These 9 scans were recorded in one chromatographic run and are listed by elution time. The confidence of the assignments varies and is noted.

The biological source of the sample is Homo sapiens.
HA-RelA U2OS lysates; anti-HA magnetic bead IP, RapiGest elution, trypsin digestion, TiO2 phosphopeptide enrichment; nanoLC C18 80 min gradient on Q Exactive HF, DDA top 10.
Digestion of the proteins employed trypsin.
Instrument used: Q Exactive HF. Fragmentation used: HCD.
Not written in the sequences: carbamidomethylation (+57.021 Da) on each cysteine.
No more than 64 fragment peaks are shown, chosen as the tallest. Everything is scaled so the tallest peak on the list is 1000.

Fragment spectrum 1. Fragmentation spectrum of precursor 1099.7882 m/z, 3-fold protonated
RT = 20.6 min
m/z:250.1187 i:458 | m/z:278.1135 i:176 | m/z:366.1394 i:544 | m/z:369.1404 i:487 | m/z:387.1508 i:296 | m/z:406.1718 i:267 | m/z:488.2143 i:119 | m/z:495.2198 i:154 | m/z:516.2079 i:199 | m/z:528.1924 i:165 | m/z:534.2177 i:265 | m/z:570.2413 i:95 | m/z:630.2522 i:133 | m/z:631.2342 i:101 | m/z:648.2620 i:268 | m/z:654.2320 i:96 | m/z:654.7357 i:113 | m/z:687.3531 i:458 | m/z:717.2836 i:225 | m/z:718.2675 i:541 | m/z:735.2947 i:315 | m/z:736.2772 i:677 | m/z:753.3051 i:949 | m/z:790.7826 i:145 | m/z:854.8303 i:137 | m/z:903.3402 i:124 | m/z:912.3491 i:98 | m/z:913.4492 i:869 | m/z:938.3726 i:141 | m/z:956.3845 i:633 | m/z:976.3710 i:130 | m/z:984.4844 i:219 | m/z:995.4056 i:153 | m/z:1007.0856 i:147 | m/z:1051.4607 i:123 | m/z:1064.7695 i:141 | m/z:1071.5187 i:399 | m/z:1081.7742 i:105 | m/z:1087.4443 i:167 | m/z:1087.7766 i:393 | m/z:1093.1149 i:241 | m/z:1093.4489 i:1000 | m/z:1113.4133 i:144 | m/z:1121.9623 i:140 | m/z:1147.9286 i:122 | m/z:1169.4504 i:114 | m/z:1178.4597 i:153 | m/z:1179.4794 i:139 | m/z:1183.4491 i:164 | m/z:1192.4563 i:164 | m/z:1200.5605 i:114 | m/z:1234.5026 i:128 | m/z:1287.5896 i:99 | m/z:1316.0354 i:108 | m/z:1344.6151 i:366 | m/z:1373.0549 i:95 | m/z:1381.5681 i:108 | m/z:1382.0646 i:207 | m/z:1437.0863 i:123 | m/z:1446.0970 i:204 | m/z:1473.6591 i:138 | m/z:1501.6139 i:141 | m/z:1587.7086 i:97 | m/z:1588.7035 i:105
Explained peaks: nothing assigned
Shortlist: unassigned

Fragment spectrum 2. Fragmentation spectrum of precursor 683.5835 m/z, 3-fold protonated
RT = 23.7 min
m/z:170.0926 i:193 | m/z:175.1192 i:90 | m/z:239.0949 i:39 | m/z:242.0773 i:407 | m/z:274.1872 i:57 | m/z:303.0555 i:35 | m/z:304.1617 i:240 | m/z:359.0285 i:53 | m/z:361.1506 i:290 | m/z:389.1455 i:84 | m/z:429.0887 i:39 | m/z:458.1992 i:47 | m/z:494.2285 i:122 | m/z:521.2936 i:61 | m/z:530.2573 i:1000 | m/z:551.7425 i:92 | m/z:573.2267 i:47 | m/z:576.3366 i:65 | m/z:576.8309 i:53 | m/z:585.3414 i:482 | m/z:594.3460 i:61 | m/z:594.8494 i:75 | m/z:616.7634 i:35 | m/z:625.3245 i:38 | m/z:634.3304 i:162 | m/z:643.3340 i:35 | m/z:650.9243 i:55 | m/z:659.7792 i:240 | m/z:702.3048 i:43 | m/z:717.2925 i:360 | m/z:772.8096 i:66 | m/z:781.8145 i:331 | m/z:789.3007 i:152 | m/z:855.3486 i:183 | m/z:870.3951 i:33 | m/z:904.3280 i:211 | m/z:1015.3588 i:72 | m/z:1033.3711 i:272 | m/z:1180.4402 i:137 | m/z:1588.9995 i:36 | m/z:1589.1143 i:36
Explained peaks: 175.12 = y1 +R; 304.16 = y2 +E; 530.26 = y4 +PE; 702.30 = y6 +GD; 494.23 = y8++ +RE; 551.74 = y9++ +D; 659.78 = y11++ +SE; 717.29 = y12++ +D; 781.81 = y13++ +E; 855.35 = y14++ +F; 772.81 = y13-H2O++; 242.08 = b3-H3PO4; 389.15 = b4-H3PO4; 650.92 = precursor-H3PO4+++; 458.20 = internal DREG
Shortlist:
  GS[Phospho]DFEDSEDREGDPEER (0.99)

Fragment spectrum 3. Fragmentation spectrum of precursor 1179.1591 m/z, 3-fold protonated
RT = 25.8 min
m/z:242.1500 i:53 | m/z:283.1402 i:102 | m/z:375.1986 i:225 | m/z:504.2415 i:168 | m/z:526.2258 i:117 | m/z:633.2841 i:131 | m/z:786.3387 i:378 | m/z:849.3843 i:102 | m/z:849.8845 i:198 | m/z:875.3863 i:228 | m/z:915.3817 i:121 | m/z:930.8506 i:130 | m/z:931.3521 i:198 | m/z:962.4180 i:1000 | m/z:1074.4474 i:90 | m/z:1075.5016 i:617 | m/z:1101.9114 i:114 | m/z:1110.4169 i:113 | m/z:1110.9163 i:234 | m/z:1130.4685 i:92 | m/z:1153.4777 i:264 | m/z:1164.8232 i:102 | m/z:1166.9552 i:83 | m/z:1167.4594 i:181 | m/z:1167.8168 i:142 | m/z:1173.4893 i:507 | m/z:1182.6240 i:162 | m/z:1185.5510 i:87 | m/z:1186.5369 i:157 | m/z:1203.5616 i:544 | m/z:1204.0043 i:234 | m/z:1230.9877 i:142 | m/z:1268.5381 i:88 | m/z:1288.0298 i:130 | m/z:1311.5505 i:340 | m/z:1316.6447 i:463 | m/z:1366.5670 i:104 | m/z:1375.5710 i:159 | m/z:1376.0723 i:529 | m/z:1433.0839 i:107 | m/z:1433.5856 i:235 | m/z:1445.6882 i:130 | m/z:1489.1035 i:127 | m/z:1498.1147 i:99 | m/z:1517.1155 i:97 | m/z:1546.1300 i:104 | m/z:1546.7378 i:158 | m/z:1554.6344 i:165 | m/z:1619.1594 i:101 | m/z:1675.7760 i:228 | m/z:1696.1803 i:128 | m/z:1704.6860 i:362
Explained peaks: 375.20 = y3 +AER; 504.24 = y4 +E; 633.28 = y5 +E; 875.39 = y7 +NQ; 962.42 = y8 +S; 1075.50 = y9 +I; 1203.56 = y10 +Q; 1316.64 = y11 +I; 1445.69 = y12 +E; 1546.74 = y13 +T; 1675.78 = y14 +E; 1375.57 = y24++; 1433.08 = y25++ +D; 786.34 = b7; 915.38 = b8 +E; 1130.47 = b10 +SQ; 930.85 = b17++; 1110.42 = b20++ +ETE; 1166.96 = b21++ +I; 1230.99 = b22++ +Q; 1185.55 = y10-H2O; 1186.54 = y10-NH3; 1366.57 = y24-H2O++; 283.14 = b3-NH3; 526.23 = b5-NH3; 1101.91 = b20-NH3++; 1173.49 = precursor-NH3+++; 242.15 = internal IQ; 931.35 = b17++ isotope; 1110.92 = b20++ isotope; 1167.46 = b21++ isotope; 1433.59 = y25++ isotope
Shortlist:
  KGNENQDESQTSASSCDETEIQISNQEEAER + a sodium ion in place of a proton (+21.982 Da) (site open) (0.90)

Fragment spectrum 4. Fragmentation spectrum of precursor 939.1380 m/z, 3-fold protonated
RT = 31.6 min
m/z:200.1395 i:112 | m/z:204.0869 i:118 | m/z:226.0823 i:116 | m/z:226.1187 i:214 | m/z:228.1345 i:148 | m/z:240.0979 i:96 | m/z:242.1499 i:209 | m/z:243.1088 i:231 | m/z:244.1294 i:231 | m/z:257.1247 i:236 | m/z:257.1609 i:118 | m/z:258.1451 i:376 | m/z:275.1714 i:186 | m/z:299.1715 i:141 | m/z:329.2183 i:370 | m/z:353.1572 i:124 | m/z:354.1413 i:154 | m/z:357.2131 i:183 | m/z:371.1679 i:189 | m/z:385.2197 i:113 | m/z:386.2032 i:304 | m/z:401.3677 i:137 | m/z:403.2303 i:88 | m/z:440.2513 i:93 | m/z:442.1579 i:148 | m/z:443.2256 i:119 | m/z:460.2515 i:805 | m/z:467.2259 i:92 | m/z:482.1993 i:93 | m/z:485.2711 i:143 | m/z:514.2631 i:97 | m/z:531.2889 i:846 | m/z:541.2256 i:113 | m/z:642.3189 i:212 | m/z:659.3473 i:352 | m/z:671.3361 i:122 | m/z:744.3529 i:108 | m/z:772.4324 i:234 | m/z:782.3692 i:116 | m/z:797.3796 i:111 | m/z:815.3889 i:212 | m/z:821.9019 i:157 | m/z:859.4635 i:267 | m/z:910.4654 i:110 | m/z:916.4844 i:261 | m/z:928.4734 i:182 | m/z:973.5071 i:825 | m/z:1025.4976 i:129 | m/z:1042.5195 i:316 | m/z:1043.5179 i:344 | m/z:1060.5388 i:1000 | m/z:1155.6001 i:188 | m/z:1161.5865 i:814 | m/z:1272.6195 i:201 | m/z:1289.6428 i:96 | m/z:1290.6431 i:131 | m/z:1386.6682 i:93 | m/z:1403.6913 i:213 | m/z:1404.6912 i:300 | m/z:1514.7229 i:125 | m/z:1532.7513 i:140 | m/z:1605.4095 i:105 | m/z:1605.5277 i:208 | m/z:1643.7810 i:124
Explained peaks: 275.17 = y2 +QK; 403.23 = y3 +Q; 460.25 = y4 +G; 531.29 = y5 +A; 659.35 = y6 +Q; 772.43 = y7 +L; 859.46 = y8 +S; 916.48 = y9 +G; 973.51 = y10 +G; 1060.54 = y11 +S; 1161.59 = y12 +T; 1289.64 = y13 +Q; 1403.69 = y14 +N; 244.13 = b3 +VSG; 357.21 = b4 +L; 485.27 = b5 +Q; 744.35 = b8 +GSD; 815.39 = b9 +A; 928.47 = b10 +L; 1042.52 = b11 +N; 1155.60 = b12 +I; 257.16 = y2-H2O; 258.15 = y2-NH3; 385.22 = y3-H2O; 386.20 = y3-NH3; 443.23 = y4-NH3; 514.26 = y5-NH3; 642.32 = y6-NH3; 1043.52 = y11-NH3; 1272.62 = y13-NH3; 1386.67 = y14-NH3; 1514.72 = y15-NH3; 226.12 = b3-H2O; 797.38 = b9-H2O; 910.47 = b10-H2O; 1025.50 = b11-NH3; 329.22 = a4; 200.14 = internal LN-CO; 228.13 = internal LN; 242.15 = internal LQ; 243.11 = internal QN; 257.12 = internal QQ; 299.17 = internal GLQ; 371.17 = internal QQN; 1290.64 = y13 isotope; 1404.69 = y14 isotope
Shortlist:
  VSGLQGSDALNIQQNQTSGGSLQAGQQK as its M+1 isotope (0.80)

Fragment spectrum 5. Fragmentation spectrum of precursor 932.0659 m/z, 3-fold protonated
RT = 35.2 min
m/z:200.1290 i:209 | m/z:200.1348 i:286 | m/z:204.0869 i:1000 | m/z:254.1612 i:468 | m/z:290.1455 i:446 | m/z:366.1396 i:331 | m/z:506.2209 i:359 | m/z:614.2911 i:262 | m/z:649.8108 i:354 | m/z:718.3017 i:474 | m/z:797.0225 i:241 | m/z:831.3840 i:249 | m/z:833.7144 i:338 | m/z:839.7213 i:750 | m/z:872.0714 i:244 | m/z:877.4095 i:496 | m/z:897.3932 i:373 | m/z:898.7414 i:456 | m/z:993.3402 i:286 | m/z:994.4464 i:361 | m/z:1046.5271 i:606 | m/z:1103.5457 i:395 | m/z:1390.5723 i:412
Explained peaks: 290.15 = y2 +DR; 506.22 = y4 +TD; 718.30 = y6 +PD; 831.38 = y7 +L; 994.45 = y8 +Y; 254.16 = b2 +RP; 898.74 = precursor-H3PO4+++
Shortlist:
  RPSDRELS[Phospho]EPM[Oxidation]EFQYLPDTDDR as its M+2 isotope (0.50)
  RPS[Phospho]DRELSEPM[Oxidation]EFQYLPDTDDR as its M+2 isotope (0.30)
  RPS[Phospho]DRELSEPM[Oxidation]EFQ[Deamidated]YLPDTDDR as its M+1 isotope (0.05)

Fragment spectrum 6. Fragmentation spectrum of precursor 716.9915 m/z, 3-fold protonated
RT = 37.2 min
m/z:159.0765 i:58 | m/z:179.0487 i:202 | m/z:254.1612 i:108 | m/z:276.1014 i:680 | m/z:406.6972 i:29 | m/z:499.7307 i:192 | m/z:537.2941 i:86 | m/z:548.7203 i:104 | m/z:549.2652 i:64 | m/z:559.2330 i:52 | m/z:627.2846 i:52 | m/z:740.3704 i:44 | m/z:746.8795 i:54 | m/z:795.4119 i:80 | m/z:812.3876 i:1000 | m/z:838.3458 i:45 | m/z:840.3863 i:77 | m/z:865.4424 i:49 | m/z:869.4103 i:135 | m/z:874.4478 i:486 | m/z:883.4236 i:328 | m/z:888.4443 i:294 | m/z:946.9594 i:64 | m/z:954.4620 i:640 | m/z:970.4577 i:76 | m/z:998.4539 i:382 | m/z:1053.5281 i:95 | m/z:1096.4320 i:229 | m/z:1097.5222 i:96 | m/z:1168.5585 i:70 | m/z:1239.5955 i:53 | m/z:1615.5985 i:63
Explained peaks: 179.05 = y1 +C; 276.10 = y2 +P; 559.23 = y4 +PW; 812.39 = y6 +PR; 406.70 = y6++; 883.42 = y7 +A; 954.46 = y8 +A; 1053.53 = y9 +V; 159.08 = b2 +SA; 838.35 = b7; 1096.43 = b9 +EE; 548.72 = b9++; 946.96 = y16-H3PO4++; 627.28 = b6-H3PO4; 740.37 = b7-H3PO4; 869.41 = b8-H3PO4; 998.45 = b9-H3PO4; 499.73 = b9-H3PO4++; 1097.52 = b10-H3PO4; 549.27 = b10-H3PO4++; 1168.56 = b11-H3PO4; 1239.60 = b12-H3PO4; 746.88 = b14-H3PO4++; 795.41 = b15-H3PO4++; 888.44 = b16-H3PO4++; 254.16 = internal PR; 537.29 = internal PRPW
Shortlist:
  SAS[Phospho]QDRLEEVAAPRPWPC (0.98)

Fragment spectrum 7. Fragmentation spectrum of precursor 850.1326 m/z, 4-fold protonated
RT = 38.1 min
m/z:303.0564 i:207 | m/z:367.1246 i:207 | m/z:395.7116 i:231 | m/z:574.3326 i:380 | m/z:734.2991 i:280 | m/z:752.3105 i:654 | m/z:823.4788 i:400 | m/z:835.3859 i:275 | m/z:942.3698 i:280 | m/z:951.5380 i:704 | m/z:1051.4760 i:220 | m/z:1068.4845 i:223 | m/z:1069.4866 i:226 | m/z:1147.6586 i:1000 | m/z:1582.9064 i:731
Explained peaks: 823.48 = y7; 951.54 = y9 +GA; 1147.66 = y11 +PV; 574.33 = y11++; 752.31 = b7; 734.30 = b7-H2O
Shortlist:
  SPYSSTEPLCS[Phospho]PSESDSDLEPVGAGIQHLQK as its M+2 isotope (0.35)
  SPYSSTEPLCSPS[Phospho]ESDSDLEPVGAGIQHLQK as its M+2 isotope (0.10)
  SPYSSTEPLCSPSES[Phospho]DSDLEPVGAGIQHLQK as its M+2 isotope (0.05)
  SPYSSTEPLCSPSESDS[Phospho]DLEPVGAGIQHLQK as its M+2 isotope (0.05)

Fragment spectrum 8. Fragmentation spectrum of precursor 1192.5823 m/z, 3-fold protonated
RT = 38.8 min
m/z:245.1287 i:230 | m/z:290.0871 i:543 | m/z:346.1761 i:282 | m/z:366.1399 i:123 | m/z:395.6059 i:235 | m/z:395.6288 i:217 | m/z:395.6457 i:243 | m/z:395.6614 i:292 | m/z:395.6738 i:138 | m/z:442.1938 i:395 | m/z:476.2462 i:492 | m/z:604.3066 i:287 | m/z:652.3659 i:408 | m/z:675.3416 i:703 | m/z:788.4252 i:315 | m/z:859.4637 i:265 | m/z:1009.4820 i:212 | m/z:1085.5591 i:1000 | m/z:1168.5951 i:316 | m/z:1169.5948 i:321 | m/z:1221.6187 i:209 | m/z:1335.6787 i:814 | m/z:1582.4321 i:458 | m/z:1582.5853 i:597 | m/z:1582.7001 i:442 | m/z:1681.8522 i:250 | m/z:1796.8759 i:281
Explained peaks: 476.25 = y5; 604.31 = y6 +Q; 675.34 = y7 +A; 788.43 = y8 +I; 859.46 = y9 +A; 1085.56 = y11 +PE; 652.37 = b6; 1335.68 = b13; 1168.60 = y12-H3PO4; 245.13 = internal PF; 346.18 = internal PFT; 442.19 = internal PTDQ; 1169.59 = y12-H3PO4 isotope
Shortlist:
  TPKPVEPAASDLEPFTPTDQSVT[Phospho]PEAIAQGGQSK as its M+2 isotope (0.70)
  TPKPVEPAASDLEPFT[Phospho]PTDQSVTPEAIAQGGQSK as its M+2 isotope (0.10)
  TPKPVEPAASDLEPFTPTDQS[Phospho]VTPEAIAQGGQSK as its M+2 isotope (0.05)

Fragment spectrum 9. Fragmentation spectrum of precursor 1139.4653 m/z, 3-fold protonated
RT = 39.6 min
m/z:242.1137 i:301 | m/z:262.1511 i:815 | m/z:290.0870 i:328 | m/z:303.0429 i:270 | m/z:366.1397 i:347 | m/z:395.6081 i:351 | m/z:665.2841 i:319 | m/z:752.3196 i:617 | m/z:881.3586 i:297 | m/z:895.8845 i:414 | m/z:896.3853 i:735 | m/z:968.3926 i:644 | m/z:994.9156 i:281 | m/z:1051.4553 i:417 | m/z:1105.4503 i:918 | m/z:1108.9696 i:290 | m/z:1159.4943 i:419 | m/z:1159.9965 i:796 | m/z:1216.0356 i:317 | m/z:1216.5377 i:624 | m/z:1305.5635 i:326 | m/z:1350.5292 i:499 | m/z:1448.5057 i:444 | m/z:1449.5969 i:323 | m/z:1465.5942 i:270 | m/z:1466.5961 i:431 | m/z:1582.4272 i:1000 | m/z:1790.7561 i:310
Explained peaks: 262.15 = y2 +SR; 665.28 = y7; 752.32 = y8 +S; 881.36 = y9 +E; 968.39 = y10 +S; 1105.45 = y11 +H; 1305.56 = y13 +SI; 1465.59 = y14 +C; 1790.76 = y17 +PEV; 895.88 = y17++; 994.92 = y19-H3PO4++; 1051.46 = y20-H3PO4++; 1108.97 = y21-H3PO4++; 1159.49 = y22-H3PO4++; 1216.04 = y23-H3PO4++; 896.39 = y17++ isotope; 1160.00 = y22-H3PO4++ isotope; 1216.54 = y23-H3PO4++ isotope; 1466.60 = y14 isotope
Shortlist:
  NTTS[Phospho]SESVLTDLS[Phospho]EPEVCSIHSESSGGSDSR as its M+2 isotope (0.25)
  NTTSS[Phospho]ESVLTDLS[Phospho]EPEVCSIHSESSGGSDSR as its M+2 isotope (0.25)
  NTTSSES[Phospho]VLTDLS[Phospho]EPEVCSIHSESSGGSDSR as its M+2 isotope (0.15)
  NT[Phospho]TSSESVLTDLS[Phospho]EPEVCSIHSESSGGSDSR as its M+2 isotope (0.10)